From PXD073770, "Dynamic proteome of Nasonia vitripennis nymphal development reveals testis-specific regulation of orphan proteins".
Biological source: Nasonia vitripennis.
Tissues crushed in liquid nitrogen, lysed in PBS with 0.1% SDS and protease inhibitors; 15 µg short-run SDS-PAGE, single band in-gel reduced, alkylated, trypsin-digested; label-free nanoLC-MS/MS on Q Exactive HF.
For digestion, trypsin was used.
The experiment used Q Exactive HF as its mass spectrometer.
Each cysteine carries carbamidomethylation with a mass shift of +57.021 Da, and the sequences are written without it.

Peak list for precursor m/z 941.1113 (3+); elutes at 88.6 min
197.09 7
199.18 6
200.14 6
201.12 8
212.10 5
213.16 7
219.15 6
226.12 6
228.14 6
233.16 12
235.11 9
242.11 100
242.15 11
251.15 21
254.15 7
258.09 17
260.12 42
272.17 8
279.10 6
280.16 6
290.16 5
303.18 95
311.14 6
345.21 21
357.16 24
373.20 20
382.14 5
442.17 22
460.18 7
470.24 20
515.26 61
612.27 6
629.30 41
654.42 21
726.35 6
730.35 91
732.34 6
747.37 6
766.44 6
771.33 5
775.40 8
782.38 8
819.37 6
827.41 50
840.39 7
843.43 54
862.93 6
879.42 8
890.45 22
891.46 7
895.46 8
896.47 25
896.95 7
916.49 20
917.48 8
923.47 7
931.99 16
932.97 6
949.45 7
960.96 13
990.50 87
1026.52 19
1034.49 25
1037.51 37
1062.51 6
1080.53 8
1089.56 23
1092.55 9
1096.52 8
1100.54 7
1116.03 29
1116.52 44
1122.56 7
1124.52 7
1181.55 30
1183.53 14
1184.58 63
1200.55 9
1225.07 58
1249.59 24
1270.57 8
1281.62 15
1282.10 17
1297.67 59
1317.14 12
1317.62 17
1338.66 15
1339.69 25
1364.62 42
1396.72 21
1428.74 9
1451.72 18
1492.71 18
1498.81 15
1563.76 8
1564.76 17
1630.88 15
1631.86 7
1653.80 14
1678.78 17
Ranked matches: {"STAISMYFELDAKDCVFITNPDQR": 0.99}
PTMs: only the fixed ones | Calculated mass: 2820.3099 Da | Precursor error: +0.8 ppm | Explained intensity: 51% | Backbone bonds with an ion: 19 of 23 | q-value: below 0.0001 | Measured neutral mass: 2820.312 Da
Fragment assignments: 200.14 (int AK) | 201.12 (int IS) | 212.10 (int NP) | 242.11 (b3-H2O) | 260.12 (b3) | 303.18 (y2) | 311.14 (int YF) | 345.21 (a4) | 357.16 (y6-NH3++) | 373.20 (b4) | 382.14 (int SMY) | 515.26 (y4) | 612.27 (y5-NH3) | 629.30 (y5) | 730.35 (y6) | 782.38 (y13++) | 843.43 (y7) | 960.96 (y16++) | 990.50 (y8) | 1034.49 (y17++) | 1089.56 (y9) | 1116.03 (y18++) | 1181.55 (y19++) | 1225.07 (y20++) | 1249.59 (y10) | 1281.62 (y21++) | 1317.14 (y22++) | 1364.62 (y11) | 1492.71 (y12) | 1563.76 (y13) | 1678.78 (y14)
Another precursor seems to contribute: SAAPCVLFFDELDSIAK/2 at m/z 941.97, with 890.45 (y8) | 1037.51 (y9) | 1184.58 (y10) | 1297.67 (y11)